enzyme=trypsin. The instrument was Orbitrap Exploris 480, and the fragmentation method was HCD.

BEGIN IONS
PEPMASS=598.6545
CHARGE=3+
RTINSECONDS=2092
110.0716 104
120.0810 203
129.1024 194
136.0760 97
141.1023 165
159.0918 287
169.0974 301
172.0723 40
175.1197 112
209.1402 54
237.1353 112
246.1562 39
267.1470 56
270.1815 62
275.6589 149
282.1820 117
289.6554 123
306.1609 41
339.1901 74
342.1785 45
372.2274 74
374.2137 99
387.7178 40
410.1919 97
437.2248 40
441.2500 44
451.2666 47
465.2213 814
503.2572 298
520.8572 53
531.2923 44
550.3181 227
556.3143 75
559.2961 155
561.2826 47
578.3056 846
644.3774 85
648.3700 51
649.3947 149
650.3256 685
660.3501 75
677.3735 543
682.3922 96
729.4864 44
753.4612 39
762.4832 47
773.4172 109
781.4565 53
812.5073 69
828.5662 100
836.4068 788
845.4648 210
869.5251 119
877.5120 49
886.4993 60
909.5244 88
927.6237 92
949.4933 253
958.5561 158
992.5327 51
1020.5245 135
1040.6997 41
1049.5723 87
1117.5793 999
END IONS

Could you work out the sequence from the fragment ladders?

For precursor m/z 598.6545 and charge 3+: neutral mass 1792.942 Da.

Series: y; read from: C-terminus; start: water plus a proton (19.018):
y1 175.1197: +156.1019 = R
y2 246.1562: +71.0365 = A
y3 374.2137: +128.0575 = Q
y4 503.2572: +129.0435 = E
y5 650.3256: +147.0684 = F
y6 836.4068: +186.0812 = W
y7 949.4933: +113.0865 = L/I
y8 1020.5245: +71.0312 = A
y9 1117.5793: +97.0548 = P
Intact peptide (MH+) less the final y ion: 676.37 = an unassigned stretch

b series, read from the N-terminus, beginning at a proton (1.007):
b2 237.1353: +236.1280 = tentatively H + V, order unknown
b4 465.2213: +228.0860 = tentatively M + P, or N + N, order unknown
b5 578.3056: +113.0843 = L/I
b6 677.3735: +99.0679 = V
b8 845.4648: +168.0913 = tentatively A + P, order unknown
b9 958.5561: +113.0913 = L/I

Reading, N- to C-terminus: [gap 236.1280][gap 228.0860]LVPALWFEQAR (unresolved stretches are given as masses). Each L may be isoleucine.

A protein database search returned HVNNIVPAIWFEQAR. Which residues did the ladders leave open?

The gap of 236.1280 is HV, calculated 236.127.
The gap of 228.0860 is NN, calculated 228.086.
The peptide's calculated mass is 1792.937 Da.

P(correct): 99%
Assignments: imm. H at 110.0716; imm. F at 120.0810; int. PA-CO at 141.1023; imm. W at 159.0918; int. PA at 169.0974; y1 at 175.1197; a2 at 209.1402; b2 at 237.1353; y2 at 246.1562; int. PAI at 282.1820; b5²⁺ at 289.6554; b6²⁺ at 339.1901; int. NNI at 342.1785; y3 at 374.2137; b7²⁺ at 387.7178; y6-NH3²⁺ at 410.1919; a4 at 437.2248; int. VNNI at 441.2500; b4 at 465.2213; y4 at 503.2572; y9²⁺ at 559.2961; b5-NH3 at 561.2826; b5 at 578.3056; y5 at 650.3256; b6-NH3 at 660.3501; b6 at 677.3735; y6 at 836.4068; b8 at 845.4648; y7 at 949.4933; b9 at 958.5561; y8 at 1020.5245; y9 at 1117.5793